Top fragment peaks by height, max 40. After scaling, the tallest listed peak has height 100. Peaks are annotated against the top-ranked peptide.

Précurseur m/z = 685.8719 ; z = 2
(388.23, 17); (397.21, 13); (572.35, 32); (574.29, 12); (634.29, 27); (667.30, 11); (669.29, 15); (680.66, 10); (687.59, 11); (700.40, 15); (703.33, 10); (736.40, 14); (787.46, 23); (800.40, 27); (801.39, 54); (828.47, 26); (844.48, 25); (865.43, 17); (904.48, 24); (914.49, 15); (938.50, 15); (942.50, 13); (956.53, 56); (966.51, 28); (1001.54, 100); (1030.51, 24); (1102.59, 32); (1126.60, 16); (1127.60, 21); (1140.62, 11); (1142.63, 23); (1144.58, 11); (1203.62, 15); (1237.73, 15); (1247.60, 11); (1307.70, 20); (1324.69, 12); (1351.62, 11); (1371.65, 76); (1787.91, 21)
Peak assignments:
  388.23 y4
  572.35 y6 +IA
  700.40 y7 +Q
  828.47 y8 +Q
  956.53 y9 +Q
  1142.63 y11 +SV
  397.21 b4-H2O
Peptide candidates:
* EVSVQQQIAAAAR (confidence 99%)
Precursor mass error: -1.6 ppm; Cleavages seen: 6 of 12; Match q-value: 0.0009; Protein: Coiled-coil domain-containing protein 120 (CCDC120, Q96HB5); Position in protein: 118-130; Observed mass: 1369.729 Da

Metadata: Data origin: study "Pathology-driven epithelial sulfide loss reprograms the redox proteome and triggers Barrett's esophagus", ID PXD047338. Sampled organism(s): Homo sapiens. The proteins had been digested by trypsin. What were the spectra measured on? timsTOF Pro 2.